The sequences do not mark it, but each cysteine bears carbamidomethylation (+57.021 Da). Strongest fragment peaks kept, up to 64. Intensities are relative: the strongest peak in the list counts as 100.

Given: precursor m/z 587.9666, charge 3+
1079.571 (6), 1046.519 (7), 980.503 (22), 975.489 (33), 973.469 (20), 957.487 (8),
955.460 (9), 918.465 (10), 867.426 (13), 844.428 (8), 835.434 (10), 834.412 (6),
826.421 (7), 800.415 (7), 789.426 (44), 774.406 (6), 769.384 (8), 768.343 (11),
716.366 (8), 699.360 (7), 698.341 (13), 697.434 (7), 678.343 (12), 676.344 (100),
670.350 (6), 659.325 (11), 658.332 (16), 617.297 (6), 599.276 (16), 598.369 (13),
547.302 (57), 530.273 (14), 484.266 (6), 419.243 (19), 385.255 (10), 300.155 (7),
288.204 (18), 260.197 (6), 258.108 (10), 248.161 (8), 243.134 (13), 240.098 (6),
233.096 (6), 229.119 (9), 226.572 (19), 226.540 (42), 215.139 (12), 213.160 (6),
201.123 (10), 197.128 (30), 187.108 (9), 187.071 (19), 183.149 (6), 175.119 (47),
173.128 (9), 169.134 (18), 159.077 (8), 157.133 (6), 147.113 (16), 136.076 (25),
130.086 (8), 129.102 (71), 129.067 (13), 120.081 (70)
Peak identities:
y(1): 175.119
y(2): 288.204
y(3): 419.243
y(4): 547.302
y(5): 676.344
y(6): 789.426
y(7): 918.465
y(8): 975.489
y(9): 1046.519
b(5): 617.297
b(6): 716.366
b(8): 844.428
b(9): 973.469
y(4)-NH3: 530.273
y(5)-H2O: 658.332
y(5)-NH3: 659.325
y(8)-H2O: 957.487
y(12)-H2O++: 678.343
b(4)-H2O: 484.266
b(5)-H2O: 599.276
b(7)-H2O: 769.384
b(8)-H2O: 826.421
b(9)-H2O: 955.460
a(2): 233.096
int AG: 129.067
int GE-CO: 159.077
int GE: 187.071
int LD-CO: 201.123
int EI-CO: 215.139
int LD: 229.119
int EQ-H2O: 240.098
int EI: 243.134
int EQ: 258.108
int GEI: 300.155
Peptide: EMKLDVAGEIEQMLR (99%)
Mods: none | Chemical formula: C74H128N20O25S2 | Theoretical neutral mass: 1760.8801 Da | Precursor error: -1.2 ppm | Residues the ladder does not order: E1-D5

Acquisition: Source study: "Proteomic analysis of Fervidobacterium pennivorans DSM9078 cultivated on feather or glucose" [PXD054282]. Species: Fervidobacterium pennivorans DSM 9078. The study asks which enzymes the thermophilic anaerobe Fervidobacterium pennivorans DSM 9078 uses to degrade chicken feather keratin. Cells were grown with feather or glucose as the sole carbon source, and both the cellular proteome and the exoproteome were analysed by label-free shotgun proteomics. Proteolysis was carried out with trypsin. What were the spectra measured on? Orbitrap Exploris 480.